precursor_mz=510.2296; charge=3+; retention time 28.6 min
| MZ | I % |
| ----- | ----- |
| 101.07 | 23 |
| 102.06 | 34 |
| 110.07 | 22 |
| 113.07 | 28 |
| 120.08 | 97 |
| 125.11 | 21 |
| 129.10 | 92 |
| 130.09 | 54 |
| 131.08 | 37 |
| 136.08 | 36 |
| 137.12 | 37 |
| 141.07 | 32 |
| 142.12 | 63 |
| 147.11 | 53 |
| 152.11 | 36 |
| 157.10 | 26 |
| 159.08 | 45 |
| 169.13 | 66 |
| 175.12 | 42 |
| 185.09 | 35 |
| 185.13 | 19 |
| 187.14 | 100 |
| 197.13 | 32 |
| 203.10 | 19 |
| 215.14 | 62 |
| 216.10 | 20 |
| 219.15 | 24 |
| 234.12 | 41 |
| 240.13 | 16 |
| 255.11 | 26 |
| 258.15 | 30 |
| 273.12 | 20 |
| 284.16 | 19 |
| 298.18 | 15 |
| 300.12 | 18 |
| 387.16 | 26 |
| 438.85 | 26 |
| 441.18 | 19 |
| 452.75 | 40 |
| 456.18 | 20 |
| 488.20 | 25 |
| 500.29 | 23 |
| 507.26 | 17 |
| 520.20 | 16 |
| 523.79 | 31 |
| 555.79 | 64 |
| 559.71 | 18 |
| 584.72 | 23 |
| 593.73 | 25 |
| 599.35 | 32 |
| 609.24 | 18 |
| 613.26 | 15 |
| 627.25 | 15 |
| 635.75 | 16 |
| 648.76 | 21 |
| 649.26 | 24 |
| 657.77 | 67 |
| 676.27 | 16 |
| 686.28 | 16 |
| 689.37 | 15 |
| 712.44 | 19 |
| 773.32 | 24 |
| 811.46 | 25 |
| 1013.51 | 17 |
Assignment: LTPVSPESSSTEEK + a calcium ion in place of two protons (+37.947 Da) (site open) - 40%; something unlisted - 60%
Neutral mass: 1527.667 Da
Assigned peaks:
102.06,immonium E
129.10,y1-H2O
130.09,y1-NH3
147.11,y1
187.14,a2
197.13,b2-H2O
203.10,y3(2+)
215.14,b2
258.15,y2-H2O
284.16,int PVS
298.18,int TPV
438.85,y12(3+)
559.71,y10(2+)
609.24,y11(2+)
648.76,y12-H2O(2+)
649.26,y12-NH3(2+)
657.77,y12(2+)

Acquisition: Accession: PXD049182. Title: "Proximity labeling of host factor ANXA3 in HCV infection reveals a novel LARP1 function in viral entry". The study looks for host proteins near annexin A3 (ANXA3) in hepatitis C virus-infected hepatoma cells, using BioID2 proximity labeling with SILAC quantification. ANXA3-BioID2 or BioID2-only cells, HCV-infected or uninfected, were biotin-labeled. Experimental condition: organism: Homo sapiens; hepatitis C virus; strain: Huh7.5; material: cell lysate streptavidin pull-down; extract: biotinylated proteins, streptavidin enrichment, in-gel trypsin digest. Digestion protease: trypsin. The spectra come from Q Exactive, and fragmentation was by HCD.